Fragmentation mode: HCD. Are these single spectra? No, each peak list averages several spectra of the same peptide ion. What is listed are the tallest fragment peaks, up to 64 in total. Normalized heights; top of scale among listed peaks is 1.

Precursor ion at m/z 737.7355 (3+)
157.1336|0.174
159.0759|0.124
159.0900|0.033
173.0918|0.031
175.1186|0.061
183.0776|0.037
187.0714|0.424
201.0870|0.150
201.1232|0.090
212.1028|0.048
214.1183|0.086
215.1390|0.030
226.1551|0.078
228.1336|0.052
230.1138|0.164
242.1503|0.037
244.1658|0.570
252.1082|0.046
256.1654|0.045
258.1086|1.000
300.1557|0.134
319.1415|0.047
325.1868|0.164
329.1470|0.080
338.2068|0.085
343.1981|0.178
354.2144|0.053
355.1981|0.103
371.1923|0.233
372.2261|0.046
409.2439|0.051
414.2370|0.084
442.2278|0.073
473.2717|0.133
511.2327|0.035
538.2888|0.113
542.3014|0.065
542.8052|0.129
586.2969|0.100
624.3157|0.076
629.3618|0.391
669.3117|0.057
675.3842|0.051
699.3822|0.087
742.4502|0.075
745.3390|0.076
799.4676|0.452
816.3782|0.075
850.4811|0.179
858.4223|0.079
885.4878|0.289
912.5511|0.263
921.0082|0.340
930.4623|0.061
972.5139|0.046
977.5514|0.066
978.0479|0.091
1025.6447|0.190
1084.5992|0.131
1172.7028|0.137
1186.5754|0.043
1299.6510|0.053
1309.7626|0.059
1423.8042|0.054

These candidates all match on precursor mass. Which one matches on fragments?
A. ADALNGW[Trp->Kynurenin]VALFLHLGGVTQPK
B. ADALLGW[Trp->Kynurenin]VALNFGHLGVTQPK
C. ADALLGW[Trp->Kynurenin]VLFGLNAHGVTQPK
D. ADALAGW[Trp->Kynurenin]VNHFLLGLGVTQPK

Candidate D: ADALAGW[Trp->Kynurenin]VNHFLLGLGVTQPK. b and y ions with a match: 11 for A, 11 for B, 9 for C and 20 for D.

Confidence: confident, 99%
Ion assignments: [(159.0759, "a2"), (159.0900, "imm W"), (187.0714, "b2"), (201.1232, "internal VT"), (214.1183, "internal VN"), (226.1551, "y2-H2O"), (228.1336, "y4-H2O++"), (230.1138, "a3"), (242.1503, "internal LAG"), (244.1658, "y2"), (252.1082, "internal NH"), (256.1654, "internal ALA"), (258.1086, "b3"), (300.1557, "internal DAL"), (319.1415, "internal AGW[Trp->Kynurenin]"), (343.1981, "a4"), (354.2144, "y3-H2O"), (355.1981, "y3-NH3"), (371.1923, "b4"), (372.2261, "y3"), (414.2370, "a5"), (442.2278, "b5"), (473.2717, "y4"), (629.3618, "y6"), (742.4502, "y7"), (799.4676, "y8"), (885.4878, "y16++"), (912.5511, "y9"), (921.0082, "y17++"), (977.5514, "y18++"), (978.0479, "y18++ 13C"), (1025.6447, "y10"), (1172.7028, "y11"), (1186.5754, "b11"), (1299.6510, "b12"), (1309.7626, "y12"), (1423.8042, "y13")]